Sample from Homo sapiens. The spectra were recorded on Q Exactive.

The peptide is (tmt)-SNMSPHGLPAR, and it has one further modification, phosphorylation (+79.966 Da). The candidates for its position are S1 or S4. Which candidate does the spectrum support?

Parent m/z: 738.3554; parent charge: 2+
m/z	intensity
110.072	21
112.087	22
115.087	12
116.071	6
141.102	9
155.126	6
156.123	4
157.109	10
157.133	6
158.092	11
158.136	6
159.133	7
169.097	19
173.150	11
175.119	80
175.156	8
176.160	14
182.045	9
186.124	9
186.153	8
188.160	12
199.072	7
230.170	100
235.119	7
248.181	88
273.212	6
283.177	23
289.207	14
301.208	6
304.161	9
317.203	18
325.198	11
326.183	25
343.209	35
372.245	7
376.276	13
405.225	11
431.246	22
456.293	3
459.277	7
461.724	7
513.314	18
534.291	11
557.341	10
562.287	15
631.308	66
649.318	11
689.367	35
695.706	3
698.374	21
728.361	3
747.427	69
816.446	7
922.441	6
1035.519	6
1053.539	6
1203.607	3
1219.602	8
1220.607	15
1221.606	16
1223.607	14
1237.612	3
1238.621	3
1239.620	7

Answer: S4 ((tmt)-SNMS(ph)PHGLPAR). b1 at 317.203, b2 at 431.246 and b3 at 562.287 will fit S4 but will not fit S1.

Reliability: 99%
Interpreted peaks:
110.072	Imm-H
112.087	Imm-R-NH3
141.102	int PA-CO
157.109	y1-H2O
158.092	y1-NH3
169.097	int PA
175.119	y1
230.170	tag ion
235.119	int PH
289.207	a1
317.203	b1
325.198	y3-H2O
326.183	y3-NH3
343.209	y3
405.225	int PHGL
431.246	b2
456.293	y4
461.724	b7-H3PO4²⁺
513.314	y5
534.291	a3
562.287	b3
631.308	b4-H3PO4
689.367	precursor-H3PO4²⁺
728.361	b5-H3PO4
747.427	y7
816.446	y8-H3PO4
922.441	b7-H3PO4
1035.519	b8-H3PO4
1203.607	b10-H3PO4